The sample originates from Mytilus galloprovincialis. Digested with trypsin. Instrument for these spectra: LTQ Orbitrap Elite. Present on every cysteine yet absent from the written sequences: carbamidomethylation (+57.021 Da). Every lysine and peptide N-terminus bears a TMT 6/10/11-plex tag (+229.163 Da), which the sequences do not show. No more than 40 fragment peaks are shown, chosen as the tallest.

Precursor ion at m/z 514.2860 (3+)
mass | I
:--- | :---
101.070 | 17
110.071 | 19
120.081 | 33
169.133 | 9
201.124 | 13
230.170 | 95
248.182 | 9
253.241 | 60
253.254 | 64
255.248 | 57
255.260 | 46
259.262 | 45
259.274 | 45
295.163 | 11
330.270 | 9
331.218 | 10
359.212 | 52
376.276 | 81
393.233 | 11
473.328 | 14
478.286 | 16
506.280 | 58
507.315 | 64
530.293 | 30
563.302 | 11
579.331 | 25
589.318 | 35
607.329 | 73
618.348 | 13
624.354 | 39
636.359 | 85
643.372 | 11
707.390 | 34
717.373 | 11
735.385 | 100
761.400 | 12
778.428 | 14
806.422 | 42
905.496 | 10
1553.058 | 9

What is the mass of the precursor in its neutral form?
1539.836 Da, calculated as (m/z − 1.00728) × 3.

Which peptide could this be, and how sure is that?
* EFTQAVEMK - 0.99

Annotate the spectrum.
101.07 (Imm-Q) | 120.08 (Imm-F) | 230.17 (whole tag) | 331.22 (a1) | 359.21 (b1) | 376.28 (y1) | 478.29 (a2) | 506.28 (b2) | 507.32 (y2) | 579.33 (a3) | 589.32 (b3-H2O) | 607.33 (b3) | 618.35 (y3-H2O) | 636.36 (y3) | 707.39 (a4) | 717.37 (b4-H2O) | 735.39 (b4) | 778.43 (a5) | 806.42 (b5) | 905.50 (b6)

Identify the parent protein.
Prohibitin (MGAL_10B041228, A0A8B6G5S6), residues 176 to 184.

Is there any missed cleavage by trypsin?
No.

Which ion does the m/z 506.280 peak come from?
What appears at m/z 506.280 is b2, namely the first 2 residues (EF), charge 1+.

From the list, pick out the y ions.
y1, y2 and y3.